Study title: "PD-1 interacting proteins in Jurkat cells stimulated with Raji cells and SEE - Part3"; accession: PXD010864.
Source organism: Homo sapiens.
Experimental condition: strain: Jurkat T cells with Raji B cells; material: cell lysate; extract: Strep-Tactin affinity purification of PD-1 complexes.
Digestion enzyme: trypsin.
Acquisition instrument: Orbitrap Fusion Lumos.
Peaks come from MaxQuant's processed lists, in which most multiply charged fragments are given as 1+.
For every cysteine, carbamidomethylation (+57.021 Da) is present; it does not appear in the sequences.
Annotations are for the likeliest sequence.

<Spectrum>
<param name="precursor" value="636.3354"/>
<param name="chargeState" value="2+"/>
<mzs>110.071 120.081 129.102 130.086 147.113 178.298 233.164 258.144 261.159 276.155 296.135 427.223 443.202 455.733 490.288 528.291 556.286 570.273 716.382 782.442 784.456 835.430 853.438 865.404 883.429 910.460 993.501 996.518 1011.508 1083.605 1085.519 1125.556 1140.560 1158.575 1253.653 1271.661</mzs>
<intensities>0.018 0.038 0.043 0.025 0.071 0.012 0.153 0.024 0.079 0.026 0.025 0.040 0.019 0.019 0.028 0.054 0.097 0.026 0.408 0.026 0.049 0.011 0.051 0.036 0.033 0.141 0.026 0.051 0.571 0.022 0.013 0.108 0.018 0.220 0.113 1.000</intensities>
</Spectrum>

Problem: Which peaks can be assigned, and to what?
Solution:
  147.113 y1 +K
  276.155 y2 +E
  490.288 y4 +TL
  716.382 y6 +PE
  853.438 y7 +H
  427.223 y7 2+
  910.460 y8 +G
  455.733 y8 2+
  1011.508 y9 +T
  1158.575 y10 +F
  261.159 b2 +LF
  556.286 b5 +TGH
  883.429 b8 +PET
  996.518 b9 +L
  1125.556 b10 +E
  129.102 y1-H2O
  130.086 y1-NH3
  258.144 y2-H2O
  835.430 y7-H2O
  993.501 y9-H2O
  1140.560 y10-H2O
  233.164 a2
  528.291 a5
  1271.661 precursor
  296.135 int. TGH
  443.202 int. FTGH
  570.273 int. PETLE
  110.071 immonium H
  120.081 immonium F

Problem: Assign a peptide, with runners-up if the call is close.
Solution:
1. LFTGHPETLEK (99%)